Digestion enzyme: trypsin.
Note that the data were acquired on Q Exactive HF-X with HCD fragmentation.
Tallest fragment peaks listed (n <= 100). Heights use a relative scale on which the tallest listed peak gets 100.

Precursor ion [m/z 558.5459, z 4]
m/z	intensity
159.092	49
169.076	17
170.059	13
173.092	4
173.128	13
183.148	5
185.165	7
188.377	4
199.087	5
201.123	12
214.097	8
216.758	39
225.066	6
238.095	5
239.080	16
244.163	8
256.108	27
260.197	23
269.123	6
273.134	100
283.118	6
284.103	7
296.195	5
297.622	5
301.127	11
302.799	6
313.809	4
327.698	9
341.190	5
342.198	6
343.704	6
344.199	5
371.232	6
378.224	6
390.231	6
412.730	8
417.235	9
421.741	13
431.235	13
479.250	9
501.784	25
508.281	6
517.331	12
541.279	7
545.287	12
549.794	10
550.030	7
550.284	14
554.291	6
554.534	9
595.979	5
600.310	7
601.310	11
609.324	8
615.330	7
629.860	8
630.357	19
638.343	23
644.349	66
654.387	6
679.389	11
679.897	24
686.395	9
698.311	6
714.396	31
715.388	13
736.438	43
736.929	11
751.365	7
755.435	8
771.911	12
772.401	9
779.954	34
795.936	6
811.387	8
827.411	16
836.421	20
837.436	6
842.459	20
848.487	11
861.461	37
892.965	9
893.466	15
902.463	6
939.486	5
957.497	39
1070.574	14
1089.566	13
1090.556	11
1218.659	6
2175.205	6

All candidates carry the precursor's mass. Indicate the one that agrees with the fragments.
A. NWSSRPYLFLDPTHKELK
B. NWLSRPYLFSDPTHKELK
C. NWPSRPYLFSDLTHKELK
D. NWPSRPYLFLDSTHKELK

D = NWPSRPYLFLDSTHKELK.

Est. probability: 0.98
Fragment assignments: [(159.092, "imm W"), (260.197, "y2"), (273.134, "a2"), (283.118, "b2-H2O"), (284.103, "b2-NH3"), (301.127, "b2"), (327.698, "y5 2+"), (341.190, "int(PSR)"), (371.232, "y3-H2O"), (378.224, "y6 2+"), (412.730, "y7-H2O 2+"), (421.741, "y7 2+"), (479.250, "y8 2+"), (508.281, "int(HKEL)"), (517.331, "y4"), (554.291, "parent-NH3 4+"), (600.310, "y10-H2O 2+"), (609.324, "y10 2+"), (644.349, "y16 3+"), (654.387, "y5"), (755.435, "y6"), (795.936, "y13 2+"), (842.459, "y7"), (939.486, "y8-H2O"), (957.497, "y8"), (1070.574, "y9")]